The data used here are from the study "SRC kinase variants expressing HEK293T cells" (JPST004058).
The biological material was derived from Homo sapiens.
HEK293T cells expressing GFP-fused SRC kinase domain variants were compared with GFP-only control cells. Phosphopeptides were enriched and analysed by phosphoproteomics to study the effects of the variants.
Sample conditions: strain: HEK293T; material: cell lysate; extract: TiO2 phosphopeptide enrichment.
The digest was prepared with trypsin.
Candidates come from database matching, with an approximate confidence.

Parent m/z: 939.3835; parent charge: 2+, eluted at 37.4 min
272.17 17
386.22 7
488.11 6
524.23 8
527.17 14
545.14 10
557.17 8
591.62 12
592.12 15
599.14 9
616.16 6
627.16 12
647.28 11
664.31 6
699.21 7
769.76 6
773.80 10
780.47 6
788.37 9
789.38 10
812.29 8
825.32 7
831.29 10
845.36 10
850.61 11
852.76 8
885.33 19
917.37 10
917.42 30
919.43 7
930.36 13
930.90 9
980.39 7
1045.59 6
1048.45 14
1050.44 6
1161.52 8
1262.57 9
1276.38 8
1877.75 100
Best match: DY[+79.9663]EGATLMEC[+57.0215]ELNPR
P(correct): 99%
Competing matches: -
Modifications: phosphorylation on Y2 and carbamidomethylation on C10
Theoretical neutral mass: 1876.7373 Da
Share of listed intensity explained: 50%
From protein: Histone acetyltransferase KAT2A (KAT2A, Q92830)
Residues: 644-658
Protein's organism: Homo sapiens
Neutral mass: 1876.752 Da
Annotated peaks:
272.17 17 y2
386.22 7 y3
488.11 6 b3
524.23 8 none
527.17 14 none
545.14 10 b4
557.17 8 none
591.62 12 none
592.12 15 none
599.14 9 none
616.16 6 b5
627.16 12 none
647.28 11 none
664.31 6 none
699.21 7 b6-H2O
769.76 6 none
773.80 10 none
780.47 6 none
788.37 9 y6
789.38 10 none
812.29 8 b7-H2O
825.32 7 none
831.29 10 none
845.36 10 none
850.61 11 none
852.76 8 none
885.33 19 none
917.37 10 none
917.42 30 y7
919.43 7 none
930.36 13 precursor-H2O^2
930.90 9 none
980.39 7 none
1045.59 6 none
1048.45 14 y8
1050.44 6 none
1161.52 8 y9
1262.57 9 y10
1276.38 8 none
1877.75 100 precursor